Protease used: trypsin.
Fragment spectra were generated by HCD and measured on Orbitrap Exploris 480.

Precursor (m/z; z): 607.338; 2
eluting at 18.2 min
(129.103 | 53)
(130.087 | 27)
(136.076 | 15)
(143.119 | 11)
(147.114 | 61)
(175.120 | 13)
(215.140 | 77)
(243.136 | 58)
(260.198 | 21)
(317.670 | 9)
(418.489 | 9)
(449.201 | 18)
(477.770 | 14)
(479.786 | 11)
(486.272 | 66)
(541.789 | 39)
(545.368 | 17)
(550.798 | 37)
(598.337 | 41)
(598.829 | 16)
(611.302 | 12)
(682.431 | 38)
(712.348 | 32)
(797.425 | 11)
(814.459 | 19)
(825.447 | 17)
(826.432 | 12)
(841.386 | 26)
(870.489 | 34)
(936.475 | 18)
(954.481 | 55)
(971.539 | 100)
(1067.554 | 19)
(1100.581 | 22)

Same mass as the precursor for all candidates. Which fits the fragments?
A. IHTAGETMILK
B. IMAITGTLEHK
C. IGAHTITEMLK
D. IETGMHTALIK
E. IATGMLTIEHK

Select D (IETGMHTALIK).

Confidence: firm, 99%
Assigned peaks: 129.10 y1-H2O | 130.09 y1-NH3 | 147.11 y1 | 215.14 a2 | 243.14 b2 | 260.20 y2 | 486.27 y9++ | 541.79 y10-H2O++ | 545.37 y5 | 550.80 y10++ | 598.34 prec-H2O++ | 598.83 prec-NH3++ | 682.43 y6 | 841.39 b8 | 870.49 y8 | 936.48 b9-H2O | 954.48 b9 | 971.54 y9 | 1067.55 b10 | 1100.58 y10